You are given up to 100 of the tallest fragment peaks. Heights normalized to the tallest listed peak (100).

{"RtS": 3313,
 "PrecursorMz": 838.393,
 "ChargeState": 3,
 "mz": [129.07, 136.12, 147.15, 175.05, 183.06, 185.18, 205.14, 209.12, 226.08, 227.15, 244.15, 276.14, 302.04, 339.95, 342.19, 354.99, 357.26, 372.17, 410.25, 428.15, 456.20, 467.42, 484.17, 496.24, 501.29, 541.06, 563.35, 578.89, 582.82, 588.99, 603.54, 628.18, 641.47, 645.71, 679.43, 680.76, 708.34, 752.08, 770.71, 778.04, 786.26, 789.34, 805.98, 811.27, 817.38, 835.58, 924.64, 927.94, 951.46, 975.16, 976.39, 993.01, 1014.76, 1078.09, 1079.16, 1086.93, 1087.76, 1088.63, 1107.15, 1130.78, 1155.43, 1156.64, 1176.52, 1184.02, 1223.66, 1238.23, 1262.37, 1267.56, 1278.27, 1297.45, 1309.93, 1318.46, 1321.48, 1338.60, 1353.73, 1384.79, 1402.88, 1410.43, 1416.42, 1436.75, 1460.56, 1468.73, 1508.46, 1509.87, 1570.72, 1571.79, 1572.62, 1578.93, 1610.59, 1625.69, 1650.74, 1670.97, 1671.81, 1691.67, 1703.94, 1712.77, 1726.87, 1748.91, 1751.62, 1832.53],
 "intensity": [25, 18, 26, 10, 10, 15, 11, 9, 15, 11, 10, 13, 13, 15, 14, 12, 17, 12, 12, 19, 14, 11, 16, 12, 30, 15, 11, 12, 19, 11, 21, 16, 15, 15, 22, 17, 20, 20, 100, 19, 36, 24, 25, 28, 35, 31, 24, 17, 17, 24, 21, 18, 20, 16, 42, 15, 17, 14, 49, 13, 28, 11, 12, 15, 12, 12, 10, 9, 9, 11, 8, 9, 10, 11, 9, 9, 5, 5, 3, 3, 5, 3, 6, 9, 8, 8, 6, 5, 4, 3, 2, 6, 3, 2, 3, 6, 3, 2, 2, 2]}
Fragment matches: {"y1": 147.15, "y2": 276.14, "y4": 501.29, "y9²⁺": 578.89, "y11": 1384.79, "y13": 1570.72, "y13²⁺": 786.26, "y14²⁺": 835.58, "y16²⁺": 927.94, "y19²⁺": 1078.09, "y21²⁺": 1155.43, "y21³⁺": 770.71, "b2": 205.14, "b3": 302.04, "b14²⁺": 679.43, "b16": 1610.59, "b16²⁺": 805.98, "y1-H2O": 129.07, "y4-NH3": 484.17, "b15-H2O": 1436.75, "b22²⁺ or y22²⁺": 1184.02, "y13 M+1": 1571.79}
Likeliest peptide: M(+15.99)GPGGDEALVGEEVPRDWTPQEK
How sure: 98%
Calculated mass: 2512.1540 Da
Explained intensity: 32%
Neutral mass: 2512.157 Da
Order taken from the database: M1-G2, G5-E7, A8-L9, G11-E12, E13-V14, P15-R16, D17-T19, P20-Q21

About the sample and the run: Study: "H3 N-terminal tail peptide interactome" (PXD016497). organism=Xenopus laevis. Experimental condition: material: egg extract; extract: biotinylated H3.3 N-terminal tail peptide pull-down, streptavidin beads. Proteins were cut into peptides with trypsin. MS instrument: Orbitrap Fusion | fragmentation: HCD. The fragment scans are low resolution (about ±0.5 m/z).